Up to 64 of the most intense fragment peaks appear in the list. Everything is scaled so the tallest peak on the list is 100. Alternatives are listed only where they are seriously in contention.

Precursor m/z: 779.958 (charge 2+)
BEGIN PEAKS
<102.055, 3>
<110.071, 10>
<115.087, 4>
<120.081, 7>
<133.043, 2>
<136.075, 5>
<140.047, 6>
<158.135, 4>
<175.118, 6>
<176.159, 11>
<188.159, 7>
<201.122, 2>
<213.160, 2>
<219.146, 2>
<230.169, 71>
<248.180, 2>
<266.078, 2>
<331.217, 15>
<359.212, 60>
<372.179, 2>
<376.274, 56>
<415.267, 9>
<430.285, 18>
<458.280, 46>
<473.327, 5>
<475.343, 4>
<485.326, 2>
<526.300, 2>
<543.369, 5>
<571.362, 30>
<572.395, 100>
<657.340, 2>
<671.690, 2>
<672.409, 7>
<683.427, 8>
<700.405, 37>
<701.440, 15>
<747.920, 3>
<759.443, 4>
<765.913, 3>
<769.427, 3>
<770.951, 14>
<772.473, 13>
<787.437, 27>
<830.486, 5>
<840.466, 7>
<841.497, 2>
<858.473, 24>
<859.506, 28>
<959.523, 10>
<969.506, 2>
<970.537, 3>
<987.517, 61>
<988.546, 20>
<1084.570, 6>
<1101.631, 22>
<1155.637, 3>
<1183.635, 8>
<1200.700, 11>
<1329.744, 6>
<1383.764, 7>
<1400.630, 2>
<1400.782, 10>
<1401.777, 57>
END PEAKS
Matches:
  (+229.16)-EVLESAEPVK(+229.16) - high
Elemental formula: C64[13C]8H121N13[15N]2O22 | Bonds covered: 9 of 9 | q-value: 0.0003 | Source protein: Uncharacterized protein (NEMVEDRAFT_v1g211304, A7SF37)
Peak annotations: y(3) at 572.395, tag ion at 230.169, b(7) at 987.517, b(1) at 359.212, y(1) at 376.274, b(2) at 458.280, b(4) at 700.405, b(3) at 571.362, y(6) at 859.506, b(5) at 787.437, b(6) at 858.473, y(8) at 1101.631, y(7) at 988.546, a(2) at 430.285, a(1) at 331.217, y(4) at 701.440, p-H2O²⁺ at 770.951, y(5) at 772.473, y(9) at 1200.700, a(7) at 959.523, y(4)-H2O at 683.427, b(9) at 1183.635, a(4) at 672.409, b(6)-H2O at 840.466, b(8) at 1084.570, a(3) at 543.369, y(2) at 475.343, a(5) at 759.443, b(5)-H2O at 769.427, y(7)-H2O at 970.537, imm. E at 102.055, a(9) at 1155.637, b(7)-H2O at 969.506, internal VL at 213.160, y(6)-H2O at 841.497

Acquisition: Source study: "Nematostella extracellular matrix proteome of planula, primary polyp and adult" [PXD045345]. Origin (species): Nematostella vectensis. Conditions of this sample: material: decellularized mesoglea (extracellular matrix). Digestion: trypsin. Acquisition instrument: Q Exactive.